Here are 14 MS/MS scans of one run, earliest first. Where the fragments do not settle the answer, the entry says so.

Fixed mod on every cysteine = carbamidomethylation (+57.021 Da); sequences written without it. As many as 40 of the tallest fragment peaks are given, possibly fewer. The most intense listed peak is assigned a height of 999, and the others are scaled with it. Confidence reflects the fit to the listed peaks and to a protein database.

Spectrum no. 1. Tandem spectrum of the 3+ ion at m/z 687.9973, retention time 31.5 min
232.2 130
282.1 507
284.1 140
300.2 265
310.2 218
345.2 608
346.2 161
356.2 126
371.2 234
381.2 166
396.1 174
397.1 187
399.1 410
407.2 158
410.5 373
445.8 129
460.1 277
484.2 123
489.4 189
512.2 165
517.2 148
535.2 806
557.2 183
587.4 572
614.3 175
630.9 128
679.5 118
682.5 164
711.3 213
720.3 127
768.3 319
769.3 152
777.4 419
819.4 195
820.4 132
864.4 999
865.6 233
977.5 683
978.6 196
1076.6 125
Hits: {"TADSHLGHVFNDGPGPN[Deamidated]GLR": "fairly high"}
Interpreted peaks: b16(3+) 535.2 | y3 345.2 | b8(2+) 410.5 | y8 768.3 | y4 460.1 | y7 711.3 | b8 819.4 | y5 557.2 | y6 614.3 | b5 512.2 | y8 13C 769.3 | b8 13C 820.4 | y18(3+) 630.9 | y7(2+) or b10(3+) 356.2

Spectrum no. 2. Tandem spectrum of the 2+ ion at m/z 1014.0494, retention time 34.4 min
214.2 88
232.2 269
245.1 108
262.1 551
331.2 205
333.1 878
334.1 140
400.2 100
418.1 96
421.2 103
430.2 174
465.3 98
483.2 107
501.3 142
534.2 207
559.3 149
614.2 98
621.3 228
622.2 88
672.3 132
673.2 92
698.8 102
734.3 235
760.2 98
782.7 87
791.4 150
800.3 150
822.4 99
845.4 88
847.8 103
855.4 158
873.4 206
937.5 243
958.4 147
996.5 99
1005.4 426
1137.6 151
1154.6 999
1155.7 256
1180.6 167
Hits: {"KISTAGTTIPVSHISSNWK": "high"}
Interpreted peaks: y10 1154.6 | y2 333.1 | prec-H2O(2+) 1005.4 | y10 13C 1155.7 | y6 734.3 | y5 621.3 | y4 534.2 | b9 873.4 | b4 430.2 | b9-H2O 855.4 | y8 958.4 | b5 501.3 | b5-H2O 483.2 | b8 760.2 | y5 13C 622.2 | a2 214.2

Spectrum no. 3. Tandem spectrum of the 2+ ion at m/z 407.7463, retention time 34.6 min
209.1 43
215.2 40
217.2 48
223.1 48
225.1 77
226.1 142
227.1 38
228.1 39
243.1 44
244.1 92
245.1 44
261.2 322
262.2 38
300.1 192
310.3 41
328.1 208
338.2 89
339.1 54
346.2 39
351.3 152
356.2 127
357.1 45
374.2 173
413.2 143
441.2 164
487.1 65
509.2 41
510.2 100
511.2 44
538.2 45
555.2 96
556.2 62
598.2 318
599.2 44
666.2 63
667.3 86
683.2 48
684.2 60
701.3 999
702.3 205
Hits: {"IMT[Dehydrated]LLNK": "fairly high"}
Interpreted peaks: y6 701.3 | y2 261.2 | b3 328.1 | y6 13C 702.3 | a3 300.1 | y3 374.2 | b4 441.2 | y6(2+) 351.3 | a4 413.2 | y3-H2O 356.2 | y2-NH3 or y4(2+) 244.1 | a2 217.2 | b2 245.1 | y2-H2O 243.1

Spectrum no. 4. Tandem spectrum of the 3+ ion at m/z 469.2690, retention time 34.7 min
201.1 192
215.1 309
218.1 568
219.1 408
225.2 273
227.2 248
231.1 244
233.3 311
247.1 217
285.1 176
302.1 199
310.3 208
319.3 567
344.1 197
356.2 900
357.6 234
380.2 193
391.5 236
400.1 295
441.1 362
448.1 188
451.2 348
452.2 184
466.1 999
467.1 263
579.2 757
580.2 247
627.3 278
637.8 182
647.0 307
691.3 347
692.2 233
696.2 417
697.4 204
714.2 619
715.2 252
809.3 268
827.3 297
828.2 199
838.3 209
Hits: {"IEK[Butyryl]GESLIFTAK": "fairly high"}
Interpreted peaks: y4 466.1 | y5 579.2 | b6 714.2 | y2 218.1 | y3 319.3 | b3 441.1 | a2 215.1 | y11(2+) 647.0 | b7 827.3 | b5 627.3 | y4 13C 467.1 | b6 13C 715.2 | y5 13C 580.2 | b6(2+) 357.6 | b7 13C 828.2 | y3-NH3 302.1 | y2-NH3 201.1 | y4-H2O 448.1

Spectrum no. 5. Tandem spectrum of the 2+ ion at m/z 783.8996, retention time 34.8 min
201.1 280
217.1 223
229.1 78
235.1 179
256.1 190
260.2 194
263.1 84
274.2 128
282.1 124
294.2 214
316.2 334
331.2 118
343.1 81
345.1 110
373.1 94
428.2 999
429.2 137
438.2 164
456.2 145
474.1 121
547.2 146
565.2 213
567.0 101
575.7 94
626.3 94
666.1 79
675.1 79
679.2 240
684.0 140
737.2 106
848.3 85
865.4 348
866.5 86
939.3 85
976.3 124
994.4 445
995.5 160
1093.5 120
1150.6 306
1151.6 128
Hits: {"SIDTGVEWNHPALK": "high"}
Interpreted peaks: y4 428.2 | y8 994.4 | y7 865.4 | b3 316.2 | y10 1150.6 | b2 201.1 | y6 679.2 | y5 565.2 | y2 260.2 | y8 13C 995.5 | y5-H2O or y9(2+) 547.2 | b5-H2O 456.2 | y12(2+) 684.0 | y4 13C 429.2 | y10 13C 1151.6 | b5 474.1 | y9 1093.5 | y3 331.2 | y11(2+) 626.3 | y10(2+) 575.7 | y7 13C 866.5 | y7-NH3 848.3 | y12-H2O(2+) 675.1

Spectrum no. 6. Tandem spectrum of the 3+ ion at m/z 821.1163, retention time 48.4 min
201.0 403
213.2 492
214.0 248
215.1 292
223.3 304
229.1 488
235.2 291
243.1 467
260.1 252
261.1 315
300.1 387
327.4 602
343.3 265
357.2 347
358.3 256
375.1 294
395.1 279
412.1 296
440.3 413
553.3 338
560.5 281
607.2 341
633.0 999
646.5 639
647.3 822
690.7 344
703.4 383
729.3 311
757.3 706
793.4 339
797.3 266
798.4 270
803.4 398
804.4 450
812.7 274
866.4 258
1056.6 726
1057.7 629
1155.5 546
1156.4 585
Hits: {"IVVNN[Deamidated]REISEHIPSAALIEDIK": "low", "IVVN[Deamidated]NREISEHIPSAALIEDIK": "low"}
Interpreted peaks under the best match: y10 1056.6 | b10 1155.5 | b2 213.2 | b12(2+) 703.4 | y3 375.1 | a7 798.4 | b16(2+) 866.4 | y2 260.1

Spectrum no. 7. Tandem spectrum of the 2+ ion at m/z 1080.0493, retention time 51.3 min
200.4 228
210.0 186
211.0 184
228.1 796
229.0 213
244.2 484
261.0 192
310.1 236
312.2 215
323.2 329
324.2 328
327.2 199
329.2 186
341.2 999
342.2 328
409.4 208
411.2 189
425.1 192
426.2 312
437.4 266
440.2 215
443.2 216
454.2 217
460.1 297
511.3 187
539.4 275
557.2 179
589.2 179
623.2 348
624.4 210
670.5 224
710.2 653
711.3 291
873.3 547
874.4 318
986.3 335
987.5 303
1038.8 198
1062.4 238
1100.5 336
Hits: {"QVLIGDGAM[Oxidation]GTLLYSYGIDR as its M+1 isotope": "fairly high"}
Interpreted peaks: b3 341.2 | b2 228.1 | y6 710.2 | y7 873.3 | y5 623.2 | y8 986.3 | b3-H2O 323.2 | y7 13C 874.4 | a4 426.2 | y4 460.1 | y6 13C 711.3 | b4-NH3 437.4 | b4 454.2 | y4-NH3 443.2 | b5 511.3 | b2-H2O 210.0

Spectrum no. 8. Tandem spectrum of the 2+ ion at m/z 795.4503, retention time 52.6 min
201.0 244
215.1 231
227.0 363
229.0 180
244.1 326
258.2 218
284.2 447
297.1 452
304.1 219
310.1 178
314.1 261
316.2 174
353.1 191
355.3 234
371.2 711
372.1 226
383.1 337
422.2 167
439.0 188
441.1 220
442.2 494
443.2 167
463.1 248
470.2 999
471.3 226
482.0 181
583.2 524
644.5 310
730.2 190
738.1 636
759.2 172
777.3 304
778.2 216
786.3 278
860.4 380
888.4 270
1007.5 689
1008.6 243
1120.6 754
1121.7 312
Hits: {"DK[Butyryl]GVIFTDILTAAR": "medium"}
Interpreted peaks: b4 470.2 | y10 1120.6 | b3 371.2 | y9 1007.5 | y13(2+) 738.1 | b5 583.2 | a4 442.2 | b2-NH3 297.1 | y8 860.4 | y10 13C 1121.7 | y6 644.5 | prec-H2O(2+) 786.3 | b2 314.1 | y9 13C 1008.6 | b3 13C 372.1 | b4 13C 471.3 | b3-H2O 353.1 | y2-NH3 229.0 | y7 759.2

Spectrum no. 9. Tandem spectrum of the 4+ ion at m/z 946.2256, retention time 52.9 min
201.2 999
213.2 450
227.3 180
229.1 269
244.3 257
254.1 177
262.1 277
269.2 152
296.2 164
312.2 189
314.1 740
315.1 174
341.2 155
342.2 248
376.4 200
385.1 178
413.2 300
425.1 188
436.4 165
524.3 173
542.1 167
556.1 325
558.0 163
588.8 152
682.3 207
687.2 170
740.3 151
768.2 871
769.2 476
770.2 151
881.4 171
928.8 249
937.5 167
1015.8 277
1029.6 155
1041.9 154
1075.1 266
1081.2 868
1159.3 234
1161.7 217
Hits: {"TVIVEPVGSILNGGEPHAHKTEGIGMEFIPDYMDK as its M+1 isotope": "medium", "TVIVEPVGSILN[Deamidated]GGEPHAHKTEGIGMEFIPDYMDK": "very low"}
Interpreted peaks under the best match: b2 201.2 | y6 768.2 | b3 314.1 | y6 13C 769.2 | y4 556.1 | b4 413.2 | y2 262.1 | y6(2+) or a4 385.1 | b5-H2O 524.3 | y7 881.4 | y16(2+) 937.5 | b3-H2O 296.2 | y18(2+) 1041.9

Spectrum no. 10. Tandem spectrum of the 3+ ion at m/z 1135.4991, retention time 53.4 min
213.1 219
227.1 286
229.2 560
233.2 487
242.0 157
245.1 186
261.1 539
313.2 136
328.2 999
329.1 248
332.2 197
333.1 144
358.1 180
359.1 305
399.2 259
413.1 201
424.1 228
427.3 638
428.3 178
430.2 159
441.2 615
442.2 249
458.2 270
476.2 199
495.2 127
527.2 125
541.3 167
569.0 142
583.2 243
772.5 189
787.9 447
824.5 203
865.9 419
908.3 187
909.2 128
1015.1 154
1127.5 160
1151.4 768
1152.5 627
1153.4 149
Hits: {"N[Deamidated]ENVSNPMQHYDLSEAPYYPDDLQSYWK": "medium", "NEN[Deamidated]VSNPMQHYDLSEAPYYPDDLQSYWK": "very low"}
Interpreted peaks under the best match: y9 1151.4 | y12(2+) 787.9 | b3 359.1 | b2-H2O 227.1 | b4 458.2 | y4 583.2 | y6 824.5 | b13(2+) 772.5 | b2 245.1 | a4 430.2 | b5-H2O 527.2

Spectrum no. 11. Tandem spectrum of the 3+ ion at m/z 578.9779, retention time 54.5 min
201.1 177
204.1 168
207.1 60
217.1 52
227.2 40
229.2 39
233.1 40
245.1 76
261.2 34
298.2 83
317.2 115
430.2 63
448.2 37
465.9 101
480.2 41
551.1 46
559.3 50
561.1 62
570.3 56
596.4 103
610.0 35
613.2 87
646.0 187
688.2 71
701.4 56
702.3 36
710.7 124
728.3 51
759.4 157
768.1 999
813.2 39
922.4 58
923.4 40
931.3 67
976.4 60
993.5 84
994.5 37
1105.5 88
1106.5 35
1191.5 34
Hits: {"SLDEVK[Butyryl]AYAEELLGK": "medium"}
Interpreted peaks: y13(2+) 768.1 | y11(2+) 646.0 | b2 201.1 | y2 204.1 | y7 759.4 | y12(2+) 710.7 | y3 317.2 | y10(2+) 596.4 | y9 993.5 | b3-H2O 298.2 | y6 688.2 | y4 430.2 | b8 976.4 | y8 922.4 | y5 559.3 | y8 13C 923.4 | b7 813.2 | y9 13C 994.5 | y10 1191.5

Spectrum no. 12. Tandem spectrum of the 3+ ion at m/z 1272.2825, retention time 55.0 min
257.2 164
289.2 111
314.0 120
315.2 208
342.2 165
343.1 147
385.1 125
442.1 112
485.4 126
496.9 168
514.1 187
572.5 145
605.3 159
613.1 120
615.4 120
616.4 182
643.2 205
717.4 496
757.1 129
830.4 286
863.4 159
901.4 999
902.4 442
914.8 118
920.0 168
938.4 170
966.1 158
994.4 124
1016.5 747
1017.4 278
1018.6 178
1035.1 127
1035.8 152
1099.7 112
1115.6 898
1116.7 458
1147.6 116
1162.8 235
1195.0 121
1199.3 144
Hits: {"AKGGAEENYDELRYEGFGPNGSMIIVDALTNNVNR as its M+1 isotope": "fairly high", "AKGGAEENYDELRYEGFGPN[Deamidated]GSMIIVDALTNNVNR": "very low"}
Interpreted peaks under the best match: y8 901.4 | y10 1115.6 | y9 1016.5 | y6 717.4 | y10 13C 1116.7 | y8 13C 902.4 | y7 830.4 | b22-H2O(2+) 1162.8 | b7 643.2 | b6 514.1 | y5 616.4 | b3 257.2 | b15(2+) 863.4 | b5 385.1 | b18(2+) 994.4 | b4 314.0 | y17(2+) 914.8 | b20(2+) 1099.7 | y2 289.2

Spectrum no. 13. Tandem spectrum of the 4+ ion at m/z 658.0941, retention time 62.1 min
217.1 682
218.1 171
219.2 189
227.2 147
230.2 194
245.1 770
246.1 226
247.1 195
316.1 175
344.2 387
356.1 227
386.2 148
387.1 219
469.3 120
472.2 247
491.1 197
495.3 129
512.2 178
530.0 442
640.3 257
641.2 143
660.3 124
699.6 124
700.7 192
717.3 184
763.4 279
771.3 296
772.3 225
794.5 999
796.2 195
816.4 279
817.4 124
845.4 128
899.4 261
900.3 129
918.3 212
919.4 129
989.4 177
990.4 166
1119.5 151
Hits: {"PFVFITKPIPEEIEAFIGEHCR": "fairly high"}
Interpreted peaks: b2 245.1 | a2 217.1 | y13(3+) 530.0 | b3 344.2 | y6 771.3 | b7-NH3 816.4 | y15(2+) 899.4 | y5-H2O 640.3 | y3 472.2 | y7 918.3 | y8 989.4 | a3 316.1 | y6(2+) 386.2 | y8(2+) 495.3 | y7 13C 919.4 | b7-NH3 13C 817.4

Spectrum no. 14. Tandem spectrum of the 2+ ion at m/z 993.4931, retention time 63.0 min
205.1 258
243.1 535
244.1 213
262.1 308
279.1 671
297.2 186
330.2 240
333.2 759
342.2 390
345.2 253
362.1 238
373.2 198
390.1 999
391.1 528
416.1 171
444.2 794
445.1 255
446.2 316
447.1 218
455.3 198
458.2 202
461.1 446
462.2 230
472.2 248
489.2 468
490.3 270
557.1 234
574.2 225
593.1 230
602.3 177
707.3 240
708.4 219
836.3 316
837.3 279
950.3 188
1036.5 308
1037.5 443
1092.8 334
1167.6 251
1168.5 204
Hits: {"FGGQVLDTMSIEN[Deamidated]FISVK": "fairly high"}
Interpreted peaks: b4 390.1 | y3 333.2 | b5 489.2 | y9 1037.5 | y4 446.2 | b3 262.1 | b10 1036.5 | b2 205.1 | b5-NH3 472.2 | a4 362.1 | a6 574.2 | y6 708.4 | b4-NH3 373.2 | b6 602.3

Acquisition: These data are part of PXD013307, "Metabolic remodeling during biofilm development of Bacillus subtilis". Species: Bacillus subtilis subsp. subtilis NCIB 3610 = ATCC 6051 = DSM 10. Recorded for this sample: strain: NCIB 3610; material: pellicle biofilm cells; time: 28 h. The sample was digested using trypsin. The fragmentation method was HCD. Fragment masses are of low resolution, good to about 0.5 m/z.